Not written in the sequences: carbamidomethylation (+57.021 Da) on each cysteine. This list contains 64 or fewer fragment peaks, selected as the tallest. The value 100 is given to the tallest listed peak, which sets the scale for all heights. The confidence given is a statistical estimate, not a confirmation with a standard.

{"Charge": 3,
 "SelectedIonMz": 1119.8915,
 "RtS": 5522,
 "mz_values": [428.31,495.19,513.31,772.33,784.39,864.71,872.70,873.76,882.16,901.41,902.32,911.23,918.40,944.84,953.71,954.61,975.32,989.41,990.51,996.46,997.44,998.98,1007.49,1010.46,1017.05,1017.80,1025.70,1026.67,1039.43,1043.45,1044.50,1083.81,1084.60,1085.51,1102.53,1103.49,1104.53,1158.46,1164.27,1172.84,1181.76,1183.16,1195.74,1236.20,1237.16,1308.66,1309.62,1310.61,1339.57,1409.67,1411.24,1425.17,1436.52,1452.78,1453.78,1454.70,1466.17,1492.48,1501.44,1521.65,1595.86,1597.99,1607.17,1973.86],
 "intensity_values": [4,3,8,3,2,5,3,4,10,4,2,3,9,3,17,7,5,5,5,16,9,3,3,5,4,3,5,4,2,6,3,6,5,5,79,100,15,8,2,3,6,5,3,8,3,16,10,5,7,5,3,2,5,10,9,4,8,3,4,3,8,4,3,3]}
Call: NENEGTLERPAQLPNVGETPQSPGVEDAPIAK (fairly high)
Chemical formula: C142H229N41O53; Calculated mass: 3356.6484 Da; Precursor error: +1.3 ppm; Matched intensity: 29%; Bond coverage: 10 of 31; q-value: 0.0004; Source protein: LIM domain and actin binding 1 (LIMA1, A0A8C0PHB9); Residues: 470-501; Organism: Canis lupus; Measured neutral mass: 3356.653 Da; Stretches of unproven order: N1-E4, G5-E8, P10-Q12, P14-V16, G17-E18, P20-S22, P23-A28, P29-K32
Annotated peaks: 428.31: y4 | 882.16: b16^2+ | 953.71: y19^2+ | 996.46: y10 | 997.44: y10 M+1 | 1025.70: b19^2+ | 1043.45: b9 | 1044.50: b9 M+1 | 1181.76: b22^2+ | 1236.20: y24^2+ | 1308.66: y13 | 1309.62: y13 M+1 | 1339.57: b12 | 1409.67: y14 | 1436.52: y28^2+ | 1452.78: b13 | 1453.78: b13 M+1 | 1595.86: y16

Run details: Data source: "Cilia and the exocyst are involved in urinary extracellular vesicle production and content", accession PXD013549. The specimen is from Canis lupus familiaris. Recorded for this sample: strain: MDCK; material: extracellular vesicles from conditioned medium; medium: MEM with 5% exosome-depleted FBS; extract: ultracentrifugation pellet, tryptic digest. Protease for the digest: trypsin. Instrument | LTQ Orbitrap Elite. MS2 resolution: low (0.5 m/z tolerance).